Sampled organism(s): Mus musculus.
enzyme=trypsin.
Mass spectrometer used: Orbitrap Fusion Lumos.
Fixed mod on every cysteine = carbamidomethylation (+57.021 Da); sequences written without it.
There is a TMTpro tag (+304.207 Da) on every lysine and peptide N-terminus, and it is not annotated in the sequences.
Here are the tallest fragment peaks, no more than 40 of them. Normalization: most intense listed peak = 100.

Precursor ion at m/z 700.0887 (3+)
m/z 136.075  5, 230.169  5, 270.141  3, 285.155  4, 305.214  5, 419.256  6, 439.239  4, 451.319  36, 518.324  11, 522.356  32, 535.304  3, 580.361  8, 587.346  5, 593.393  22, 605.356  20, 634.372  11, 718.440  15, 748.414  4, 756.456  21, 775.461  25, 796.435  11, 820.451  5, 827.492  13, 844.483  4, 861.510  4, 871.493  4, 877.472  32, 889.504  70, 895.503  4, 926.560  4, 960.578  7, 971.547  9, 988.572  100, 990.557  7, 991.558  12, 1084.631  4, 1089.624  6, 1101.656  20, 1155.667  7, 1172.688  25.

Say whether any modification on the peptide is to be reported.
No modification to report.

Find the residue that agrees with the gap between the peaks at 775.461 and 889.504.
A difference of 114.043 is observed; it matches asparagine (N), residue mass 114.043.

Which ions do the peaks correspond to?
136.075 (imm Y); 285.155 (int LGN); 305.214 (tag ion); 419.256 (b1); 451.319 (y1); 518.324 (b2); 522.356 (y2); 587.346 (b3-H2O); 593.393 (y3); 605.356 (b3); 718.440 (b4); 756.456 (y4); 775.461 (b5); 827.492 (y5); 861.510 (a6); 871.493 (b6-H2O); 889.504 (b6); 926.560 (y6); 960.578 (a7); 971.547 (b7-NH3); 988.572 (b7); 1084.631 (b8-NH3); 1101.656 (b8); 1155.667 (b9-NH3); 1172.688 (b9)

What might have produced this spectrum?
#1 NVSLGNVLAVAYAAK (99%)
Likely interfering peptide: TEVWGLVLVSEEK/3 at m/z 699.74, with 535.304 (b2); 580.361 (y2); 634.372 (b3); 796.435 (y4); 820.451 (b4); 877.472 (b5); 895.503 (y5); 990.557 (b6); 1089.624 (b7)